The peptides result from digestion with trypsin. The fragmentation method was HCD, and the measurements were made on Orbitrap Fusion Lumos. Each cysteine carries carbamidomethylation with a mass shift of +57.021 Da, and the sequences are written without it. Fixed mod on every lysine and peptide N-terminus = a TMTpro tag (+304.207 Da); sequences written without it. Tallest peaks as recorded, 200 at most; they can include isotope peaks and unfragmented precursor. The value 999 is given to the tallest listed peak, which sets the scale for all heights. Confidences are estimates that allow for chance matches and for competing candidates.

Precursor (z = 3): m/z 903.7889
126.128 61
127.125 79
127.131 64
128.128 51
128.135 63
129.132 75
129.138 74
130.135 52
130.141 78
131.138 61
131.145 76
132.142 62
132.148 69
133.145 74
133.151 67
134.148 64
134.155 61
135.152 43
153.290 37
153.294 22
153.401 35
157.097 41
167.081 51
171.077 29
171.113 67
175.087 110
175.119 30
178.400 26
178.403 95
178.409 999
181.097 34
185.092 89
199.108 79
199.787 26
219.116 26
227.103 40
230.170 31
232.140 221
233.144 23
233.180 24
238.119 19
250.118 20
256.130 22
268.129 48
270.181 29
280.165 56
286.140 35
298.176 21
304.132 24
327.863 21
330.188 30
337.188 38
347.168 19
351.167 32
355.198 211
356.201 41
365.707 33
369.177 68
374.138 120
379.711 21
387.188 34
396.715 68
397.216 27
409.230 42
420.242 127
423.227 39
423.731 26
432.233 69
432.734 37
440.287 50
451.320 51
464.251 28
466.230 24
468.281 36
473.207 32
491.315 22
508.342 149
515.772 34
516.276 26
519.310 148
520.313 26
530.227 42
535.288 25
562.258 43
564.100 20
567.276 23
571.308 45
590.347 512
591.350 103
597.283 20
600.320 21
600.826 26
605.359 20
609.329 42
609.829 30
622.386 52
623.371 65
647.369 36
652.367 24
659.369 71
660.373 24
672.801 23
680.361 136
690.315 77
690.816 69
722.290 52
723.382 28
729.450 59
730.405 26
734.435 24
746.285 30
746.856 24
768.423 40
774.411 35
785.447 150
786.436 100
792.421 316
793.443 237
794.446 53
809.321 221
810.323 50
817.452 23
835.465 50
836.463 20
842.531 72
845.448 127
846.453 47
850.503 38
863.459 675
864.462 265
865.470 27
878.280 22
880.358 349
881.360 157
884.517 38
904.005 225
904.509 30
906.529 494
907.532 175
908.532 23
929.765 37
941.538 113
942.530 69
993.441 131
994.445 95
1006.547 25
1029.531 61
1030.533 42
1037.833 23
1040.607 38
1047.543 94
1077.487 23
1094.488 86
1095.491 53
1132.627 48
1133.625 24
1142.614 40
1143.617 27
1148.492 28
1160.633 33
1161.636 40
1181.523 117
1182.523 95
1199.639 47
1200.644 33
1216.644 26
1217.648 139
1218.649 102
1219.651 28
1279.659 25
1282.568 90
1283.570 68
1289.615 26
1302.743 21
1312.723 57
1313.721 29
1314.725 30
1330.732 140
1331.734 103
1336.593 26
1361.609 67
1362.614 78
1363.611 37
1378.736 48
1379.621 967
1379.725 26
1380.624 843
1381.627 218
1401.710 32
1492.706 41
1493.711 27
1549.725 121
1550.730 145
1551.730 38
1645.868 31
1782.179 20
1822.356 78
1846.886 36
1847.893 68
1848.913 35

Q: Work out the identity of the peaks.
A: 175.12 -> y1, 232.14 -> y2, 347.17 -> y3, 238.12 -> y4^2, 562.26 -> y5, 722.29 -> y6, 809.32 -> y7, 880.36 -> y8, 993.44 -> y9, 1094.49 -> y10, 1181.52 -> y11, 1282.57 -> y12, 1379.62 -> y13, 690.32 -> y13^2, 1492.71 -> y14, 746.86 -> y14^2, 1549.73 -> y15, 1846.89 -> y18, 420.24 -> b1, 519.31 -> b2, 590.35 -> b3, 792.42 -> b4, 863.46 -> b5, 1047.54 -> b7, 1160.63 -> b8, 1217.65 -> b9, 1330.73 -> b10, 1361.61 -> y13-H2O, 774.41 -> b4-H2O, 845.45 -> b5-H2O, 1029.53 -> b7-H2O, 1142.61 -> b8-H2O, 1199.64 -> b9-H2O, 1312.72 -> b10-H2O, 491.32 -> a2, 835.47 -> a5, 1132.63 -> a8, 1302.74 -> a10, 157.10 -> PS-CO internal, 167.08 -> PS-H2O internal, 171.11 -> VA internal, 181.10 -> PT-H2O internal, 185.09 -> PS internal, 199.11 -> PT internal, 256.13 -> APS internal, 268.13 -> PTS-H2O internal, 280.17 -> PSI-H2O internal, 286.14 -> PTS internal, 298.18 -> PSI internal, 355.20 -> PSIG internal, 387.19 -> PTST internal, 468.28 -> PSIGL internal, 571.31 -> PTSTIA internal, 126.13 -> reporter, 127.13 -> reporter, 127.13 -> reporter, 128.13 -> reporter, 128.14 -> reporter, 129.13 -> reporter, 129.14 -> reporter, 130.14 -> reporter, 130.14 -> reporter, 131.14 -> reporter, 131.15 -> reporter, 132.14 -> reporter, 132.15 -> reporter, 133.15 -> reporter, 133.15 -> reporter, 134.15 -> reporter, 134.16 -> reporter, 135.15 -> reporter, 233.14 -> y2 iso1, 356.20 -> PSIG internal iso1, 520.31 -> b2 iso1, 591.35 -> b3 iso1, 690.82 -> y13^2 iso1, 810.32 -> y7 iso1, 836.46 -> a5 iso1, 846.45 -> b5-H2O iso1, 864.46 -> b5 iso1, 865.47 -> b5 iso2, 881.36 -> y8 iso1, 994.45 -> y9 iso1, 1030.53 -> b7-H2O iso1, 1095.49 -> y10 iso1, 1133.63 -> a8 iso1, 1143.62 -> b8-H2O iso1, 1161.64 -> b8 iso1, 1182.52 -> y11 iso1, 1200.64 -> b9-H2O iso1, 1218.65 -> b9 iso1, 1219.65 -> b9 iso2, 1283.57 -> y12 iso1, 1313.72 -> b10-H2O iso1, 1314.73 -> b10-H2O iso2, 1331.73 -> b10 iso1, 1362.61 -> y13-H2O iso1, 1363.61 -> y13-H2O iso2, 1380.62 -> y13 iso1, 1381.63 -> y13 iso2, 1493.71 -> y14 iso1, 1550.73 -> y15 iso1, 1551.73 -> y15 iso2, 1847.89 -> y18 iso1

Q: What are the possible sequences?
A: DVAW[+15.9949]APSIGLPTSTIASCSQDGR
Confidence: strong

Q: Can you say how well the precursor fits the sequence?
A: Against the calculated m/z of 903.7873, the error is +1.8 ppm.